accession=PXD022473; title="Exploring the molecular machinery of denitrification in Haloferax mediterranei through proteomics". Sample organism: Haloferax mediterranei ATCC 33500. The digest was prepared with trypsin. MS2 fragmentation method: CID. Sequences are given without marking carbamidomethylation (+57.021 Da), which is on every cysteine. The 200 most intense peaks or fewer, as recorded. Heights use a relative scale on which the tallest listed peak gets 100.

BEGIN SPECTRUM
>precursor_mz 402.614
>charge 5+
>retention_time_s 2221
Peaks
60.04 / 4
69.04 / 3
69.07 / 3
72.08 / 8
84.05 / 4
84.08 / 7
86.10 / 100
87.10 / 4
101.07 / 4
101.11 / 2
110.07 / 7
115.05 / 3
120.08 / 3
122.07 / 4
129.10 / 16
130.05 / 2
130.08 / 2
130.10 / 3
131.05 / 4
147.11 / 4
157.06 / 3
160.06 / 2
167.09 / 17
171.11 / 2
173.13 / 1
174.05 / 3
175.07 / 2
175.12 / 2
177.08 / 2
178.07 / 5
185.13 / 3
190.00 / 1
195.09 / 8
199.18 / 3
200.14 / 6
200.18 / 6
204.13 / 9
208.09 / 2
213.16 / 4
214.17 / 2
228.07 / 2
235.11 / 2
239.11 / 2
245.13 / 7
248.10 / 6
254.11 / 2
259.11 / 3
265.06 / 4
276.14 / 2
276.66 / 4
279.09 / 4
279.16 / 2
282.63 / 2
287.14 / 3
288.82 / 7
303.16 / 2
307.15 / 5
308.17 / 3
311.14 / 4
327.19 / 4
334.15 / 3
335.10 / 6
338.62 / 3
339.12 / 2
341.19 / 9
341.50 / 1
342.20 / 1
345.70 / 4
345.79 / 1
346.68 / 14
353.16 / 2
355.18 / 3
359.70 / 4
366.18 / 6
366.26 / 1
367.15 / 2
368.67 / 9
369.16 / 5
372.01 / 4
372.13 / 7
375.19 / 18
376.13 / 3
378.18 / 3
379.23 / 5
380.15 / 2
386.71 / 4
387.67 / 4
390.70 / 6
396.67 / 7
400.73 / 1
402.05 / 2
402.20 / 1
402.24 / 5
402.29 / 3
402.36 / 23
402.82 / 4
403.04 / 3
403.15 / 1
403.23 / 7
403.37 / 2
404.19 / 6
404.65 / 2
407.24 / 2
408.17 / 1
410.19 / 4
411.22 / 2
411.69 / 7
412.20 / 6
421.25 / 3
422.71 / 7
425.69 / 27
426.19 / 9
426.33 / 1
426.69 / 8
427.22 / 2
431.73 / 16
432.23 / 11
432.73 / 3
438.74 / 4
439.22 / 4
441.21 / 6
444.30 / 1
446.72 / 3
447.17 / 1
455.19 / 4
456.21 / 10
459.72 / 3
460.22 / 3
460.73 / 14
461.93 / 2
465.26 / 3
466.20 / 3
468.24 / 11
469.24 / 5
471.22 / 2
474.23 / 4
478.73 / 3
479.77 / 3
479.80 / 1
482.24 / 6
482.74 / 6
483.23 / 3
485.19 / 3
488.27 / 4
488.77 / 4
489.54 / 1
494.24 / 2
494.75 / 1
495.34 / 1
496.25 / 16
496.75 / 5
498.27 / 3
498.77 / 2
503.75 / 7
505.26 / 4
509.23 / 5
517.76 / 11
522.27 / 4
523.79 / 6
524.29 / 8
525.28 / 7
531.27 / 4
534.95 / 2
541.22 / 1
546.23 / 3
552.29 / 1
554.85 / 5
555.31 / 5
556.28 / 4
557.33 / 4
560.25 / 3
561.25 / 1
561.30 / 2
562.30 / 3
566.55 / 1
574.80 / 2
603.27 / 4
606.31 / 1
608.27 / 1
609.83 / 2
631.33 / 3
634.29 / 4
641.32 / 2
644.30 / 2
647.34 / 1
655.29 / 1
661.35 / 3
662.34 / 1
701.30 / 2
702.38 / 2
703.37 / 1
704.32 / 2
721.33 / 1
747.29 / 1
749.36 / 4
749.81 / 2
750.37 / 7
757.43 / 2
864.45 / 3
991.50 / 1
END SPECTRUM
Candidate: [Carbamyl]-SDKPHQNLAIIGHVDHGK
Est. probability: 60%
Lower-ranked matches: SDK[Carbamyl]PHQNLAIIGHVDHGK (prob. 20%)
Localization is not certain.
Matched peaks (top candidate): [(147.11, "y1"), (204.13, "y2"), (341.19, "y3"), (456.21, "y4"), (346.68, "y6++"), (749.36, "y7"), (375.19, "y7++"), (431.73, "y8++"), (488.27, "y9++"), (523.79, "y10++"), (131.05, "b1"), (471.22, "b4"), (608.27, "b5"), (368.67, "b6++"), (425.69, "b7++"), (482.24, "b8++"), (517.76, "b9++"), (129.10, "y1-H2O"), (366.18, "y7-H2O++"), (479.77, "y9-NH3++"), (509.23, "b9-NH3++"), (185.13, "internal LA"), (308.17, "internal IGH"), (407.24, "internal IGHV"), (60.04, "imm(S)"), (72.08, "imm(V)"), (84.08, "imm(K-NH3)"), (86.10, "imm(L/I)"), (101.11, "imm(K)"), (110.07, "imm(H)"), (130.10, "y1-H2O M+1"), (426.19, "b7++ M+1"), (432.23, "y8++ M+1")]